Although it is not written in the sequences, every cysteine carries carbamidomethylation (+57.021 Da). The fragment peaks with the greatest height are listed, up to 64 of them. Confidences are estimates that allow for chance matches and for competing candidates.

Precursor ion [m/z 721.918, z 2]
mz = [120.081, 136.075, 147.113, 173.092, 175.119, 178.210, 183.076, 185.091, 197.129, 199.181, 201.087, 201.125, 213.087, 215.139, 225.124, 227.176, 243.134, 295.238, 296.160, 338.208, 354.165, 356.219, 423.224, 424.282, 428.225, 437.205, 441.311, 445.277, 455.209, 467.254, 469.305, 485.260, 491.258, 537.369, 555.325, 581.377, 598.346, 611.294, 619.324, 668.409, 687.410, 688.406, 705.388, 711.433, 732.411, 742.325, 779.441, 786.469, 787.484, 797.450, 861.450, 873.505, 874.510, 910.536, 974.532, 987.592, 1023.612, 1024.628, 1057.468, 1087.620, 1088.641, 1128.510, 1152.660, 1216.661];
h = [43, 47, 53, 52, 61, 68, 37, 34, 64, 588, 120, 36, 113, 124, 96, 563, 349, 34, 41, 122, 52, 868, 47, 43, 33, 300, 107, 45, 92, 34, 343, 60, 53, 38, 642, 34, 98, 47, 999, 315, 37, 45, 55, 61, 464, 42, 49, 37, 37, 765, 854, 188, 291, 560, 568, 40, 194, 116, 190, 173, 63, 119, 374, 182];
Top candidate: LLELLELPSLM[+15.9949]R (firm, 99%)
Modified residues: oxidation on M11; Chemical formula: C65H115N15O19S; Explained intensity: 75%; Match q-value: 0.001
Ion assignments:
y5: 619.324
b3: 356.219
y7: 861.450
y7-CH4SO: 797.450
y5-CH4SO: 555.325
a2: 199.181
y8: 974.532
b2: 227.176
y8-CH4SO: 910.536
y6: 732.411
y10-CH4SO: 1152.660
int(LE): 243.134
b4: 469.305
y6-CH4SO: 668.409
y10: 1216.661
y9: 1087.620
int(LE-CO): 215.139
b3-H2O: 338.208
a4: 441.311
int(LE-H2O): 225.124
b6: 711.433
y1: 175.119
int(ELLE): 485.260
int(SL): 201.125
int(PS): 185.091

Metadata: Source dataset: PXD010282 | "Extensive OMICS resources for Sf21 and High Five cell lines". Organisms in this study: Spodoptera frugiperda and Trichoplusia ni. Conditions of this sample: strain: High Five; material: cells; extract: tryptic peptides, high pH reversed-phase prefractionated; method: MaxQuant Andromeda peak list, HCD FTMS. Protease used: trypsin. Multiply charged fragments may be listed at their singly charged m/z, since the data were charge-deconvoluted.